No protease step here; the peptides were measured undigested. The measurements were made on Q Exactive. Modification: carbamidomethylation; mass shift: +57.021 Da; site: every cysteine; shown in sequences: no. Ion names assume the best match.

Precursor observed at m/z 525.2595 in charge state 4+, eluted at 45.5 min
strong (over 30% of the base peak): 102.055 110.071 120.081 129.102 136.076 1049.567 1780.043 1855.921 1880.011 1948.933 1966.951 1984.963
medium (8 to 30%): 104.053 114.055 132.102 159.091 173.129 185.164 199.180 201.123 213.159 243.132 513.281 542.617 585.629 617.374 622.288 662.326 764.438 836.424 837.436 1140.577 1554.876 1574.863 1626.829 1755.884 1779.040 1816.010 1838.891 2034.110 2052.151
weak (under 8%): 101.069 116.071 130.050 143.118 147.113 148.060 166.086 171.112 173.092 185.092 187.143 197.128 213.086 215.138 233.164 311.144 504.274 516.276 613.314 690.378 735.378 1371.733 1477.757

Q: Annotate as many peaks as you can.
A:
ion	m/z
imm(F)	120.081
y(16)	1984.963
y(15)	1855.921
y(1)-H2O	129.102
y(16)-H2O	1966.951
imm(E)	102.055
b(1)	114.055
y(6)	764.438
y(15)-NH3	1838.891
y(5)	617.374
y(9)	1140.577
y(13) 3+	542.617
y(16) 3+	662.326
y(14) 3+	585.629
y(8) 2+	513.281
y(1)	147.113
y(8)-H2O 2+	504.274

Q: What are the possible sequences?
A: {"(ac)-AETEERSLDNFFAKRDK": "secure"}

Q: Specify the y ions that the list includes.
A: y1, y5, y6, y8, y9, y13, y14, y15 and y16.

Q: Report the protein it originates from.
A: Protein CDV3 homolog (CDV3, Q9UKY7), residues 2 to 18.